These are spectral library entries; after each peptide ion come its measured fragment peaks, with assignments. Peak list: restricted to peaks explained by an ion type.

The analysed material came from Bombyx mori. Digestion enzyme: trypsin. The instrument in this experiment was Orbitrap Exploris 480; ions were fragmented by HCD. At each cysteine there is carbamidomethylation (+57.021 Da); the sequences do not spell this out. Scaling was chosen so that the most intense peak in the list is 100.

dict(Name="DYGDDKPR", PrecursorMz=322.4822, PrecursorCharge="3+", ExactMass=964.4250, mz=np.array([112.087,136.076,157.108,158.092,175.119,251.103,258.152,272.171,344.174,515.293]), i=np.array([13,45,9,16,100,38,28,48,16,13]), annotation=["immonium R-17","immonium Y","y1-18","y1-17","y1","a2","y4(2+)","y2","y6(2+)","y4"])
Estimated probability: 99%

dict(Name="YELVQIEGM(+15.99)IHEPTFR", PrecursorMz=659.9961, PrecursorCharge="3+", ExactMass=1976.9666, mz=np.array([175.119,185.165,213.160,215.139,228.135,243.134,265.119,293.114,341.221,406.198,520.289,552.274,616.796,649.332,673.332,728.855,786.391,899.471,1039.535,1168.571,1232.570]), i=np.array([36,32,15,12,25,9,63,100,13,26,52,13,10,21,11,18,31,12,13,15,11]), annotation=["y1","int LV-28","int LV","int EL-28","int VQ","int EL","a2","b2","int LVQ","b3","y4","y9(2+)","y10(2+)","y5","y11(2+)","y12-17(2+)","y6","y7","y9-64","y10-64","y10"])
Estimated probability: 99%

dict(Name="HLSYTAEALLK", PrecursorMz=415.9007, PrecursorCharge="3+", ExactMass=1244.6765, mz=np.array([130.086,136.076,147.113,157.133,173.092,185.129,201.087,223.155,251.150,260.197,272.124,292.645,314.170,320.171,338.183,373.282,444.318,483.236,501.247,555.351,573.361,584.282]), i=np.array([34,64,66,12,19,17,43,37,100,64,32,13,36,21,43,20,42,25,26,15,42,40]), annotation=["y1-17","immonium Y","y1","int AL-28","int TA","int AL","int AE","a2","b2","y2","int AEA","b5-18(2+)","int EAL","b3-18","b3","y3","y4","b4-18","b4","y5-18","y5","b5-18"])
Estimated probability: 99%